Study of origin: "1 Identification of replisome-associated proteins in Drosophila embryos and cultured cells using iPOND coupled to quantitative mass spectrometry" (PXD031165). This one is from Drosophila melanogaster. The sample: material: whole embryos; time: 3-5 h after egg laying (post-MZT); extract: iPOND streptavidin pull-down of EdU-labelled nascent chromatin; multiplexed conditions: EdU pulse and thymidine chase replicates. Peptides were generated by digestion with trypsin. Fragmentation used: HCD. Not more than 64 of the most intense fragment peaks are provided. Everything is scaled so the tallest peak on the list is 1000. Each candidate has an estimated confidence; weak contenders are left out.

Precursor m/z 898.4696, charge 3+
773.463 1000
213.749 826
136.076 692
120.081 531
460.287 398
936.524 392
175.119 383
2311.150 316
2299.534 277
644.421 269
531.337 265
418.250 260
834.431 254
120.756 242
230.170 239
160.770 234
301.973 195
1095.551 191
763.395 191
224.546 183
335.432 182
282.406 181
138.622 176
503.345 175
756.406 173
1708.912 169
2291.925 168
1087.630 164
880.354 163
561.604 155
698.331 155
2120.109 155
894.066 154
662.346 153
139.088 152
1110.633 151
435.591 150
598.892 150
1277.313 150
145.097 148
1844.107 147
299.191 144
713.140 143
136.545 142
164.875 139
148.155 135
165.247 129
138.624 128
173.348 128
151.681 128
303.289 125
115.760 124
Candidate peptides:
  [TMT6plex]-STIIEYLSDSFLNFATSDITAR - near certain, 99%
Precursor error: +2.6 ppm
Share of listed intensity explained: 43%
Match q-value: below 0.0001
Protein match: Copia protein (GIP, P04146)
Residues: 57-78
Observed mass: 2692.387 Da
Identified fragments: {"y1": 175.119, "y4": 460.287, "y6": 662.346, "y7": 763.395, "y8": 834.431, "y10": 1095.551, "b2": 418.250, "b3": 531.337, "b4": 644.421, "b5": 773.463, "b6": 936.524, "imm(F)": 120.081, "imm(Y)": 136.076, "tag ion": 230.170}